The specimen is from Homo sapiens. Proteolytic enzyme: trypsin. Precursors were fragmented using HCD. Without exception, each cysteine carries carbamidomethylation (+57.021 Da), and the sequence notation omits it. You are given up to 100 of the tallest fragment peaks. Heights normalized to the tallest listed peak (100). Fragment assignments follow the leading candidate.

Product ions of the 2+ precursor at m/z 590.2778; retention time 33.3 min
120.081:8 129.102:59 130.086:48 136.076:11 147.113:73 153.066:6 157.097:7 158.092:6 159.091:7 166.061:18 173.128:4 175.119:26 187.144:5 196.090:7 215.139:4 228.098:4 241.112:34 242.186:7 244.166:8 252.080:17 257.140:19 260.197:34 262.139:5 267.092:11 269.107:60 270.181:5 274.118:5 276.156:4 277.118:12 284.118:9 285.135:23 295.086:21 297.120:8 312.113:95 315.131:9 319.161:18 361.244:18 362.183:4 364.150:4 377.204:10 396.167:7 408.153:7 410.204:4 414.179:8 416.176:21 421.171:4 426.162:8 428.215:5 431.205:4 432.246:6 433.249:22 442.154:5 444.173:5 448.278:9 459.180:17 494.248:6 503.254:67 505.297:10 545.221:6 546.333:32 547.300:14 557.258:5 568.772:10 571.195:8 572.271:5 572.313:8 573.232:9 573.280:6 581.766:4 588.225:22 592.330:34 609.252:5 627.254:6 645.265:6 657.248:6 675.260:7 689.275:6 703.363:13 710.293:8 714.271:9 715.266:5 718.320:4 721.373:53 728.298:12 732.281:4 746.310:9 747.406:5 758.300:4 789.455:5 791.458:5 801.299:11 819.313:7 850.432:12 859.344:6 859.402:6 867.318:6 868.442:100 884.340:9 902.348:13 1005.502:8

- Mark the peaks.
  120.08 -> immonium F | 129.10 -> y1-H2O | 130.09 -> y1-NH3 | 147.11 -> y1 | 187.14 -> TL-CO internal | 215.14 -> TL internal | 242.19 -> y2-H2O | 257.14 -> HF-CO internal | 260.20 -> y2 | 277.12 -> FE internal | 284.12 -> a2 | 285.14 -> HF internal | 312.11 -> b2 | 361.24 -> y3 | 364.15 -> FES internal | 396.17 -> HFE-H2O internal | 414.18 -> HFE internal | 421.17 -> FESG internal | 448.28 -> y4 | 459.18 -> b3 | 494.25 -> y9-H2O^2+ | 503.25 -> y9^2+ | 505.30 -> y5 | 581.77 -> prec-NH3^2+ | 588.23 -> b4 | 592.33 -> y6 | 657.25 -> b5-H2O | 675.26 -> b5 | 703.36 -> y7-H2O | 714.27 -> b6-H2O | 721.37 -> y7 | 732.28 -> b6 | 801.30 -> b7-H2O | 819.31 -> b7 | 850.43 -> y8-H2O | 868.44 -> y8 | 902.35 -> b8-H2O | 1005.50 -> y9

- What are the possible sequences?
  [Carbamyl]-MHFESGSTLK, firm